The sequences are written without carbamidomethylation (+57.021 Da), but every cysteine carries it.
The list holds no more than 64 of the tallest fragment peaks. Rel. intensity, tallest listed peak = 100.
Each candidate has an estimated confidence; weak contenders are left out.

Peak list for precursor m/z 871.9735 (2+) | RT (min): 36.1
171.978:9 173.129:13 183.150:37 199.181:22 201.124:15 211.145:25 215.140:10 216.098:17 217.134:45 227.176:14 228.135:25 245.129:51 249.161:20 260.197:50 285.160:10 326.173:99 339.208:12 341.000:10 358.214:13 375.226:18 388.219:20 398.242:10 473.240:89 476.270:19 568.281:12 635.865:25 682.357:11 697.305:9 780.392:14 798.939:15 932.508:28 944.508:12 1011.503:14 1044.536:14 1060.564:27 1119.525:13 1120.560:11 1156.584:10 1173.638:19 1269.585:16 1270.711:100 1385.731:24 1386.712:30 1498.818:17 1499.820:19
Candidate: FPLDPIQTNQITDLK
Probability: 99%
Alternatives: -
Mods: none; Formula: C79H127N19O25; Monoisotopic mass: 1741.9251 Da; Mass error: +4.2 ppm; Explained intensity: 66%; Bond coverage: 9 of 14; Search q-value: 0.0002; Measured neutral mass: 1741.932 Da; Order not shown by the fragments: F1-P2, T8-I11, L14-K15
Ions assigned:
171.978 9 ?
173.129 13 ?
183.150 37 int(PL-CO)
199.181 22 ?
201.124 15 ?
211.145 25 int(PL)
215.140 10 int(IT)
216.098 17 int(TN)
217.134 45 a2
227.176 14 ?
228.135 25 ?
245.129 51 b2
249.161 20 ?
260.197 50 y2
285.160 10 ?
326.173 99 int(PLD)
339.208 12 ?
341.000 10 ?
358.214 13 b3
375.226 18 y3
388.219 20 ?
398.242 10 ?
473.240 89 b4
476.270 19 y4
568.281 12 ?
635.865 25 ?
682.357 11 int(PIQTNQ)
697.305 9 ?
780.392 14 ?
798.939 15 ?
932.508 28 y8
944.508 12 ?
1011.503 14 ?
1044.536 14 ?
1060.564 27 y9
1119.525 13 ?
1120.560 11 ?
1156.584 10 ?
1173.638 19 y10
1269.585 16 ?
1270.711 100 y11
1385.731 24 y12
1386.712 30 ?
1498.818 17 y13
1499.820 19 y13+i

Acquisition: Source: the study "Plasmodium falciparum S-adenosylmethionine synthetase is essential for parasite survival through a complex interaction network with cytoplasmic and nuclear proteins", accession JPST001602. Experimental condition: organism: Plasmodium falciparum; strain: NF54; extract: streptavidin pull-down of biotinylated proteins; method: nanoLC-MS/MS Orbitrap Exploris 480 DDA positive mode. Cleavage enzyme: trypsin. The fragmentation method was HCD.